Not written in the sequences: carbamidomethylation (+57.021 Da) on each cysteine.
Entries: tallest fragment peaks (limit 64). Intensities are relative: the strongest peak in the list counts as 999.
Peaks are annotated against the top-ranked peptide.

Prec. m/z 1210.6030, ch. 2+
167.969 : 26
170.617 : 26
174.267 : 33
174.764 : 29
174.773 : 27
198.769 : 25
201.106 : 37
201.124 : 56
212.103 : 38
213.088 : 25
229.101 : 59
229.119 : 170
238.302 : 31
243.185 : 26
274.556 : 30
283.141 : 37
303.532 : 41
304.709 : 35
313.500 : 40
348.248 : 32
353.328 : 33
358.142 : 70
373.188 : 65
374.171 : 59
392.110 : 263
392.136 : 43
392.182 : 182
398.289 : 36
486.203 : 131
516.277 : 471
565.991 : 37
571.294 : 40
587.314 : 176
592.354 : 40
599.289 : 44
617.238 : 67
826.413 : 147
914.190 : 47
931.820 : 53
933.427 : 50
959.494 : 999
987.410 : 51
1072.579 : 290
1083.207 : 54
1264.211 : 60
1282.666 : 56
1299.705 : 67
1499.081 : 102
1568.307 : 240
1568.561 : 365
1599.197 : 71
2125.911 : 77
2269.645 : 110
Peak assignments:
  516.277 y5
  587.314 y6 +A
  959.494 y9 +PFQ
  1072.579 y10 +L
  1299.705 y12 +NI
  229.119 b2 +EV
  392.182 b3 +Y
  374.171 b3-H2O
  201.124 a2
  201.106 internal MP-CO
  212.103 internal PN
  229.101 internal MP
  283.141 internal APN
  358.142 internal PME
  373.188 internal PFQ
  486.203 internal PMEQ
  599.289 internal PMEQL
Top hit: EVYMPMEQLNILPFQAPNASK (highly likely)
Theoretical neutral mass: 2419.1916 Da | Intensity explained: 54% | Backbone bonds with an ion: 7 of 20 | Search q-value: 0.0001 | Order taken from the database: E1-V2, M4-L9, N10-I11, P13-Q15, P17-K21

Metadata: The sample under study is from Schistosoma mansoni. Sample conditions: material: esophageal fragment; time: adult, 45 days after mouse infection. Cleavage enzyme: trypsin.